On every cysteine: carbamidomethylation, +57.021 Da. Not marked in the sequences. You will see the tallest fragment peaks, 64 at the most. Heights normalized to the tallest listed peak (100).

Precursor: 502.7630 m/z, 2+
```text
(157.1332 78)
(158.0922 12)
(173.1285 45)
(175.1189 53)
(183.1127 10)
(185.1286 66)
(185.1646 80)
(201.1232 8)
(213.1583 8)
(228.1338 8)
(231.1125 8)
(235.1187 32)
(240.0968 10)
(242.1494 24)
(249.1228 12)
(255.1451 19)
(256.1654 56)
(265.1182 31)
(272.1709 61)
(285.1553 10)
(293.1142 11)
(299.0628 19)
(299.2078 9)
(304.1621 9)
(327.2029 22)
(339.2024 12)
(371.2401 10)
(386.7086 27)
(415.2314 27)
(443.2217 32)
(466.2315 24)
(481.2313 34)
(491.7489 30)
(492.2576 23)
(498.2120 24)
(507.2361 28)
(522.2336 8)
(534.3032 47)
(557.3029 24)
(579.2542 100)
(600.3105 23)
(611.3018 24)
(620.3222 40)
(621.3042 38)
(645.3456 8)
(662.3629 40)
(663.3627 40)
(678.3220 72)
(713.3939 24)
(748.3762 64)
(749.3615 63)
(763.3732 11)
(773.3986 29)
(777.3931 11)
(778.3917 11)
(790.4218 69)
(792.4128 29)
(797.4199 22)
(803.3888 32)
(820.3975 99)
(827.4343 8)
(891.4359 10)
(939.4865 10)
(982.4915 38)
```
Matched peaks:
a2+: 157.1332
y1-NH3+: 158.0922
y1+: 175.1189
b2+: 185.1286
int(AVG): 228.1338
int(AAV): 242.1494
b3+: 256.1654
a4+: 299.2078
y2+: 304.1621
b4+: 327.2029
y4+: 522.2336
y5+: 579.2542
y6+: 678.3220
y7+: 749.3615
y8+: 820.3975
Ranking:
  ALAAVGSMER (0.99)
PTMs: none; Calculated mass: 1003.5121 Da; Precursor error: -0.6 ppm; Cleavages seen: 7 of 9; Protein's organism: Bdellovibrio bacteriovorus; Neutral mass: 1003.511 Da; Residues the ladder does not order: A1-L2, S7-M8
Probable second peptide in the scan: VIQQYVPR (2+), giving b2+ 213.1583, y2+ 272.1709, y3+ 371.2401, y4+ 534.3032, y5+ 662.3629, y6+ 790.4218

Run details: Experimental condition: organism: Bdellovibrio bacteriovorus; material: cells; extract: whole cell extract; method: Q Exactive, HCD, 120 min gradient. The protease here was trypsin. Fragmentation was carried out by HCD.